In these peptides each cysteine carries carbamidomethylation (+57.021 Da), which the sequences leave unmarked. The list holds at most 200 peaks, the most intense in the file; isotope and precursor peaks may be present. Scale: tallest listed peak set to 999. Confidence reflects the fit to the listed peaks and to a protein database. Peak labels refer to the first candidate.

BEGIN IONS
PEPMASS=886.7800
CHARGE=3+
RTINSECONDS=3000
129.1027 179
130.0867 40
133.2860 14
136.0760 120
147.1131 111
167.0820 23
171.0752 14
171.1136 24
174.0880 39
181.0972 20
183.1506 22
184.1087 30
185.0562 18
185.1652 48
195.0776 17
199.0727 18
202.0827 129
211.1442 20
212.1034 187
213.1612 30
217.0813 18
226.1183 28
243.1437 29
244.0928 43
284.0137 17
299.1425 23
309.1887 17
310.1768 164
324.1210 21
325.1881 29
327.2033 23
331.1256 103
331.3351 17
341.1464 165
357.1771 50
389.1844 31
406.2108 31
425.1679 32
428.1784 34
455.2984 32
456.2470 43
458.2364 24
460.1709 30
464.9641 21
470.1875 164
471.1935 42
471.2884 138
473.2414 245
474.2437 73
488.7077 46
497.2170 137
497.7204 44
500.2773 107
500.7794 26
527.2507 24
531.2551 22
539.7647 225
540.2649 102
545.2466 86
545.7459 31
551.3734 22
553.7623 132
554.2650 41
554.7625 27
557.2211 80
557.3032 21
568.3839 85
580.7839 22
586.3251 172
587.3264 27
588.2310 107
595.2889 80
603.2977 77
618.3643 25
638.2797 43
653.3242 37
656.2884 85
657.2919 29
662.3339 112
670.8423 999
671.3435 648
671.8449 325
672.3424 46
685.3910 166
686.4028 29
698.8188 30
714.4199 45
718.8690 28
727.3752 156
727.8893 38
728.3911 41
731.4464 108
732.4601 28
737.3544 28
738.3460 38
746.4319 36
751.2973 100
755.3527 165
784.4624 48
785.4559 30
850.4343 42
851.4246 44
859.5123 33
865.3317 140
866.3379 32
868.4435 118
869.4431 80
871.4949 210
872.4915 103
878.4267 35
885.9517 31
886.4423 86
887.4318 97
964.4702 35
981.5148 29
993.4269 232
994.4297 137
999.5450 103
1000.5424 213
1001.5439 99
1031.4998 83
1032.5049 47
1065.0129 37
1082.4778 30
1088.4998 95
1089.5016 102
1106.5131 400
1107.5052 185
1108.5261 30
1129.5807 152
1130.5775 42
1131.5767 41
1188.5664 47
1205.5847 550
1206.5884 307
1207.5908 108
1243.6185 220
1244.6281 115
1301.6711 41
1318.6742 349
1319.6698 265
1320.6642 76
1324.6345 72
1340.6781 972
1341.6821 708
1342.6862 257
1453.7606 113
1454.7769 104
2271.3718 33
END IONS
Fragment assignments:
147.1131,y(1) +K
310.1768,y(2) +Y
473.2414,y(3) +Y
586.3251,y(4) +I
685.3910,y(5) +V
784.4624,y(6) +V
871.4949,y(7) +S
1000.5424,y(8) +E
1129.5807,y(9) +E
1243.6185,y(10) +N
1340.6781,y(11) +P
670.8423,y(11)^2
1453.7606,y(12) +I
202.0827,b(2) +NS
331.1256,b(3) +E
460.1709,b(4) +E
588.2310,b(5) +Q
751.2973,b(6) +Y
865.3317,b(7) +N
993.4269,b(8) +K
497.2170,b(8)^2
1106.5131,b(9) +I
553.7623,b(9)^2
1205.5847,b(10) +V
603.2977,b(10)^2
1318.6742,b(11) +I
129.1027,y(1)-H2O
130.0867,y(1)-NH3
662.3339,y(11)-NH3^2
718.8690,y(12)-NH3^2
185.0562,b(2)-NH3
488.7077,b(8)-NH3^2
1088.4998,b(9)-H2O
545.2466,b(9)-NH3^2
1188.5664,b(10)-NH3
174.0880,a(2)
183.1506,internal IP-CO
184.1087,internal PN-CO
185.1652,internal IV-CO
199.0727,internal SE-H2O
211.1442,internal IP
212.1034,internal PN
213.1612,internal IV
217.0813,internal SE
243.1437,internal NK
244.0928,internal NE
325.1881,internal IPN
341.1464,internal PNE
406.2108,internal YNK
455.2984,internal NKIV
470.1875,internal PNEE
557.2211,internal PNEES
656.2884,internal PNEESV
136.0760,immonium Y
471.1935,internal PNEE+i
474.2437,y(3)+i
497.7204,b(8)^2+i
545.7459,b(9)-NH3^2+i
554.2650,b(9)^2+i
554.7625,b(9)^2+2i
587.3264,y(4)+i
657.2919,internal PNEESV+i
671.3435,y(11)^2+i
671.8449,y(11)^2+2i
672.3424,y(11)^2+3i
866.3379,b(7)+i
872.4915,y(7)+i
994.4297,b(8)+i
1001.5439,y(8)+i
1089.5016,b(9)-H2O+i
1130.5775,y(9)+i
1131.5767,y(9)+2i
1206.5884,b(10)+i
1207.5908,b(10)+2i
1244.6281,y(10)+i
1319.6698,b(11)+i
1320.6642,b(11)+2i
1341.6821,y(11)+i
1342.6862,y(11)+2i
Putative peptide: NSEEQYNKIVIPNEESVVIYYK
P(correct): 99%
Modifications: none; Molecular formula: C120H184N28O40; Calculated monoisotopic mass: 2657.3225 Da; Share of listed intensity explained: 76%; Bonds covered: 20 of 21; From protein: Exosome RNA helicase MTR4 (MTREX, P42285); Location: 607-628; Species: Homo sapiens; Order not fixed by the main ion series: N1-S2

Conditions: The sample analysed here came from Homo sapiens. The protease used was trypsin. Ions fragmented via HCD.